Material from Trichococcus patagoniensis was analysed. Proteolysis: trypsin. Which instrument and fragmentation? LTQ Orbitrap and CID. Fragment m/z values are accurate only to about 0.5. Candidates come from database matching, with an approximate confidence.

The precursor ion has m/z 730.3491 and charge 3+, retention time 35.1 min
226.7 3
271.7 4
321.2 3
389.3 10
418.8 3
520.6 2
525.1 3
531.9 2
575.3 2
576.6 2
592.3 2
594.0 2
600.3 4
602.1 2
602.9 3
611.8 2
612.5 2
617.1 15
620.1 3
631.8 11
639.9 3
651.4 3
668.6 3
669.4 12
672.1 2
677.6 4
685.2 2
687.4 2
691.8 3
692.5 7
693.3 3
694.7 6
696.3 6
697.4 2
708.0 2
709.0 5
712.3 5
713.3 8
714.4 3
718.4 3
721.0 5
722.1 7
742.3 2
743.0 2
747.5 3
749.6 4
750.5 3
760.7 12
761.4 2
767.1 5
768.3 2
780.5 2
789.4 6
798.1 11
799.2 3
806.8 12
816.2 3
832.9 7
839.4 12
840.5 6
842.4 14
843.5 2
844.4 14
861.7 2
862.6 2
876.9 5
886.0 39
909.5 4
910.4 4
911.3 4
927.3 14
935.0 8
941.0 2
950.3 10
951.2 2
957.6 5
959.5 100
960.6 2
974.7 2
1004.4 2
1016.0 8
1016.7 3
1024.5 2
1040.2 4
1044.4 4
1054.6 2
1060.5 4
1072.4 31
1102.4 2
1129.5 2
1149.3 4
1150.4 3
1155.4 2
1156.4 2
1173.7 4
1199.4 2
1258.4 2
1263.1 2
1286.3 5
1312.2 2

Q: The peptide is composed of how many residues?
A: 21 residues long.

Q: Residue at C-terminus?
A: K (lysine).

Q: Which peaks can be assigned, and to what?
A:
321.2  y3 +SSK
525.1  y5 +GF
669.4  y7 +GS
927.3  y9 +EE
806.8  y15^2
842.4  y16^2 +A
886.0  y17^2 +S
959.5  y18^2 +F
1016.0  y19^2 +I
1044.4  y20^2 +G
950.3  b9
575.3  b11^2 +KA
631.8  b12^2 +L
696.3  b13^2 +E
760.7  b14^2 +E
789.4  b15^2 +G
832.9  b16^2 +S
935.0  b18^2 +GF
798.1  y8 or y15-18^2
951.2  b9+i

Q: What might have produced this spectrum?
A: TGIFSAEDEKALEEGSGFSSK
ID confidence: firm

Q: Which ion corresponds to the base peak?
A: m/z 959.5 represents y18^2, namely the last 18 residues (FSAEDEKALEEGSGFSSK), charge 2+.

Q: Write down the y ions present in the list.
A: y3, y5, y7, y9, y15, y16, y17, y18, y19 and y20.

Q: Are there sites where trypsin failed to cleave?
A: 1; cleavage was missed after K10.